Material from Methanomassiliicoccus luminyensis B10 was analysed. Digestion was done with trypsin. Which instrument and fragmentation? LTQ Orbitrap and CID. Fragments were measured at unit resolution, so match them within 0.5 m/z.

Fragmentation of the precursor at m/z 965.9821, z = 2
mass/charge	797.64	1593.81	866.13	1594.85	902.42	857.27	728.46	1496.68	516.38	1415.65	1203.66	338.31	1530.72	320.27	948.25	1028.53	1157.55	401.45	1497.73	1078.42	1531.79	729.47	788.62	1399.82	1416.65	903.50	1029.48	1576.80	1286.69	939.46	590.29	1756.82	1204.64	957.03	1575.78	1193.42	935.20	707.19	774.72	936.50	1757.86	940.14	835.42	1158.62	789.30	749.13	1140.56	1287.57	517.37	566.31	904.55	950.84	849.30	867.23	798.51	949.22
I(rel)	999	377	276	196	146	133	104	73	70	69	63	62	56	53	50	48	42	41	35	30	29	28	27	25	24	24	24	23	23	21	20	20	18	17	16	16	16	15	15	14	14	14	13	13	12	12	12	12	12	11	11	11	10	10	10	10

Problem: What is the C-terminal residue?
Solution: Arginine, written R.

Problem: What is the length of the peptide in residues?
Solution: A total of 17 residues.

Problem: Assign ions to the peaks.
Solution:
401.45	y3
516.38	y4
728.46	y6
1028.53	y9
1157.55	y10
1286.69	y11
1399.82	y12
1496.68	y13
1593.81	y14
797.64	y14++
866.13	y15++
338.31	b3
903.50	b8
1203.66	b11
1415.65	b13
1530.72	b14
1575.78	y14-H2O
1576.80	y14-NH3
788.62	y14-H2O++
320.27	b3-H2O
857.27	y15-H2O++ or y7
517.37	y4 isotope
729.47	y6 isotope
904.55	b8 isotope
1029.48	y9 isotope
1158.62	y10 isotope
1204.64	b11 isotope
1287.57	y11 isotope
1416.65	b13 isotope
1497.73	y13 isotope
1531.79	b14 isotope
1594.85	y14 isotope

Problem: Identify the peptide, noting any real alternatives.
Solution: SIHPPLEEGNEPDDLIR - high, 99%